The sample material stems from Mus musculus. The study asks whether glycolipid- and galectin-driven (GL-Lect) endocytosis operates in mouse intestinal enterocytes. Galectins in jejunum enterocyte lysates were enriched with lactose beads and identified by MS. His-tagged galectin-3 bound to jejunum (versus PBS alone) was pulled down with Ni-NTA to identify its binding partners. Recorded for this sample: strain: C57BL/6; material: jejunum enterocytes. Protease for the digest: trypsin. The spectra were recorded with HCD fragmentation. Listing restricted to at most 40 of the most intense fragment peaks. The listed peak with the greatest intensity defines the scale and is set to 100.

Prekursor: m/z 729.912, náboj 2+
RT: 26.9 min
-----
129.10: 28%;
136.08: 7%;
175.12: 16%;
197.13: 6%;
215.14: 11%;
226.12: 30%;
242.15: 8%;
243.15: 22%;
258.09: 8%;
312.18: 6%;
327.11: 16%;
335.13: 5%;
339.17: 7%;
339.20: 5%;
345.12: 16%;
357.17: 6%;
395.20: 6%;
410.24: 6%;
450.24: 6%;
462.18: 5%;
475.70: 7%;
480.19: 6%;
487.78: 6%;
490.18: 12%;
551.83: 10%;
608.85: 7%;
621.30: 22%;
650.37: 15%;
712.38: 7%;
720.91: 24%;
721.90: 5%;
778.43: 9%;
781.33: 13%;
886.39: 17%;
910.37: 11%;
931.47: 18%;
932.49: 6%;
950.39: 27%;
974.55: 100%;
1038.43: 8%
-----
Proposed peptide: ELNKPVQGPLAHR
Probability correct: 99%
PTMs: none
Calculated mass: 1457.8103 Da
Backbone bonds with an ion: 7 of 12
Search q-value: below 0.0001
Species: Mus musculus
Residues whose order the peaks leave open: E1-L2, P5-V6, G8-A11
Ions assigned: [(175.12, "y1"), (215.14, "a2"), (312.18, "y2"), (339.17, "b3-H2O"), (339.20, "GPLA internal"), (357.17, "b3"), (487.78, "y9^2"), (551.83, "y10^2"), (608.85, "y11^2"), (650.37, "y6"), (720.91, "precursor-H2O^2"), (778.43, "y7"), (974.55, "y9")]
Probably mixed in: M(ox)DC(cam)QEC(cam)PEGYR, charge 2, m/z 730.77; its peaks: y5 621.30, y6 781.33, y7 910.37, y8 1038.43